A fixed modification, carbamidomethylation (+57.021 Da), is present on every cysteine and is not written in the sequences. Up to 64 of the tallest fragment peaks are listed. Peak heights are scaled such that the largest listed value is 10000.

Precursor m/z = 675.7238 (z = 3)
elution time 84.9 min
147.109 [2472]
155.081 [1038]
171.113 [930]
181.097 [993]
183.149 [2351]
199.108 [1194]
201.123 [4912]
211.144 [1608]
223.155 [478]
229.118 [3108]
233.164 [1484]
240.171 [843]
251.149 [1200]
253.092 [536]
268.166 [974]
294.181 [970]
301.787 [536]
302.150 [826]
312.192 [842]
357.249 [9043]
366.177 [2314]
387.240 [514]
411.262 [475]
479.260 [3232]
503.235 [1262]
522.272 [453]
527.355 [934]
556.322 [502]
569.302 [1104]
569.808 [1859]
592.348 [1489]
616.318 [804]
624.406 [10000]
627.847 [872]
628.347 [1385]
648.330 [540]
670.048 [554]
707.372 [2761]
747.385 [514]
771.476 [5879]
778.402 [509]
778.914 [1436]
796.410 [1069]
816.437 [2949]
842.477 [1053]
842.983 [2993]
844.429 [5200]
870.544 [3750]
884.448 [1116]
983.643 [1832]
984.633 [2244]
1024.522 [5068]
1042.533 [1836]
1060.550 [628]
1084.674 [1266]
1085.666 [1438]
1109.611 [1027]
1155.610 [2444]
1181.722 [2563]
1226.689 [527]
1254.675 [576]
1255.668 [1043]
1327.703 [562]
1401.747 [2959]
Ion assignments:
155.081 int PG
171.113 int GL
181.097 int PT-H2O
183.149 int LP-CO
199.108 int PT
201.123 a2
211.144 int LP
223.155 int IH-CO
229.118 b2
251.149 int IH
253.092 int DH
268.166 int PGL
294.181 int PTL-H2O
302.150 int FPG
312.192 int PTL
357.249 y3
366.177 int HID
411.262 int PTLV
479.260 b4
503.235 int HIDH
527.355 y5
569.302 b10-H2O²⁺
592.348 b5
624.406 y6
627.847 b11²⁺
670.048 p-NH3³⁺
707.372 b6
771.476 y7
816.437 a7
842.477 y15²⁺
844.429 b7
870.544 y8
1024.522 b9-H2O
1042.533 b9
1084.674 y10
1155.610 b10
1181.722 y11
1226.689 a11
1254.675 b11
1401.747 b12
Potential peptides:
* DLIHIDHPTLVFPGLPIK, probability 0.99
PTMs: none; Molecular formula: C97H153N23O24; Intensity explained: 77%; Source protein: Thiol-specific monooxygenase (SMACR_02604, A0A8S9A3D5); Residues: 355-372; Taxon: Sordaria macrospora; Neutral mass: 2024.150 Da; Order not shown by the fragments: D1-L2, G14-L15, P16-K18

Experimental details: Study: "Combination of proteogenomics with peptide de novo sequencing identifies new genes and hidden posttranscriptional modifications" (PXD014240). Biological source: Sordaria macrospora. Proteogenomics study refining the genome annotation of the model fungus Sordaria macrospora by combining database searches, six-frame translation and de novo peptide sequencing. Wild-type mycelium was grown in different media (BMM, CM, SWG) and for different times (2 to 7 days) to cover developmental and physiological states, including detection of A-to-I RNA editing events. Experimental condition: strain: R19027 (wild type); genotype: wild type; genome: PRJNA391581; material: mycelium; time: 7 days; medium: BMM liquid medium; method: trypsin digestion, pH 8. Peptides were produced with trypsin as the protease.